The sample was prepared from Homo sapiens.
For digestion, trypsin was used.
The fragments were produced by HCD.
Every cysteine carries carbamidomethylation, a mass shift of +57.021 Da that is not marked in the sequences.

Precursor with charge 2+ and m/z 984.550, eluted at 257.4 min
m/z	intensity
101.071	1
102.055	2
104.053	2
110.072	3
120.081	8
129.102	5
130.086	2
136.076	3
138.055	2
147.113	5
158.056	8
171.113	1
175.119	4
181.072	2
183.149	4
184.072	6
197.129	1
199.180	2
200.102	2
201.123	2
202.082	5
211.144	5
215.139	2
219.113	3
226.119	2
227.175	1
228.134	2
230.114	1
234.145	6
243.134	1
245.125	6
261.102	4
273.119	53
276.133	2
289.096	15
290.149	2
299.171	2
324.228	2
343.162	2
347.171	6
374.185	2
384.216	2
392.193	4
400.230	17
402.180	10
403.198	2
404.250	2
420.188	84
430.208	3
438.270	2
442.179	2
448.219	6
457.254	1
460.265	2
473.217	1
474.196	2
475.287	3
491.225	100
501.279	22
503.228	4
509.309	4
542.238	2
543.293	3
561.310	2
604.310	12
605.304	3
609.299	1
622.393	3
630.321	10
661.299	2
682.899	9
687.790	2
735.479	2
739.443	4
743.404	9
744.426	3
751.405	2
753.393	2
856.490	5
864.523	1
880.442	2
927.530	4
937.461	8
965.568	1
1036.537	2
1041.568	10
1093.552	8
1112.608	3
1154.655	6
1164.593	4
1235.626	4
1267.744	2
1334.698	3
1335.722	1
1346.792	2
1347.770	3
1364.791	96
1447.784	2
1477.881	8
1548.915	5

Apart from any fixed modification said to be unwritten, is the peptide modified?
Affirmative: carbamylation on the N-terminus.

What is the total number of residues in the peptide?
The peptide is 18 residues long.

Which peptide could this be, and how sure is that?
(+43.01)-TGAFALPILNALLETPQR
Probability correct: 99%

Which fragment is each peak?
Imm-Q: 101.07
Imm-E: 102.06
Imm-F: 120.08
y1: 175.12
internal LP-CO: 183.15
b2-H2O: 184.07
internal IL-CO: 199.18
b2: 202.08
internal LP: 211.14
internal LE-CO: 215.14
internal AF: 219.11
internal PQ: 226.12
internal IL: 227.18
internal LN: 228.13
internal LE: 243.13
a3: 245.13
b3: 273.12
internal GAF: 276.13
internal AFA: 290.15
internal LNA: 299.17
internal LPI: 324.23
internal GAFA: 347.17
a4: 392.19
y3: 400.23
b4-H2O: 402.18
b4: 420.19
internal PILN: 438.27
b5-H2O: 473.22
b5: 491.23
y4: 501.28
internal PILNA: 509.31
b6: 604.31
internal PILNAL: 622.39
y5: 630.32
y12²⁺: 682.90
y13²⁺: 739.44
y6: 743.40
y7: 856.49
b9: 927.53
b10: 1041.57
b11: 1112.61
y10: 1154.66
y11: 1267.74
y12-NH3: 1347.77
y12: 1364.79
y13: 1477.88
y14: 1548.92

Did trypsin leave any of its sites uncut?
No.